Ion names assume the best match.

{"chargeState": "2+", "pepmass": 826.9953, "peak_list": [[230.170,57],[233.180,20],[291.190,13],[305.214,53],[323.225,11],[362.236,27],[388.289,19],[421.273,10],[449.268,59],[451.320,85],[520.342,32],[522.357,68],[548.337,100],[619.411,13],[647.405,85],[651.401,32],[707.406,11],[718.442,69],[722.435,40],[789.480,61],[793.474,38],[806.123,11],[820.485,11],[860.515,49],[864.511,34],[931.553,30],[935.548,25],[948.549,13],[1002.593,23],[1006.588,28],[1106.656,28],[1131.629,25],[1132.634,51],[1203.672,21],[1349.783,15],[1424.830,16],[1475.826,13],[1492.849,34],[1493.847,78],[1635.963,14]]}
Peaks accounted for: 451.320 = y1 +K(tmtpro) | 522.357 = y2 +A | 651.401 = y3 +E | 722.435 = y4 +A | 793.474 = y5 +A | 864.511 = y6 +A | 935.548 = y7 +A | 1006.588 = y8 +A | 362.236 = b1 +(tmtpro)-G | 449.268 = b2 +S | 548.337 = b3 +V | 647.405 = b4 +V | 718.442 = b5 +A | 789.480 = b6 +A | 860.515 = b7 +A | 931.553 = b8 +A | 1002.593 = b9 +A | 1131.629 = b10 +E | 421.273 = a2 | 520.342 = a3 | 619.411 = a4 | 305.214 = cleaved tag
Peptide call: (tmtpro)-GSVVAAAAAEAK(tmtpro)
Assignment confidence: 0.99
Molecular formula: C60[13C]14H127N15[15N]4O22; Monoisotopic mass: 1651.9754 Da; Explained intensity: 69%; Cleavages seen: 11 of 11; From protein: Methyl-CpG-binding protein 2 (Mecp2, Q9Z2D6); Protein positions: 273-284; Neutral mass: 1651.976 Da; Peptide ends: one end was not made by the enzyme

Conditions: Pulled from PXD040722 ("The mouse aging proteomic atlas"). Taxonomy: Mus musculus. Sample conditions: strain: C57BL/6J; genotype: wild type; mixed in run: ages 6, 15, 24 and 30 months. Digest: trypsin. MS used: Orbitrap Fusion Lumos.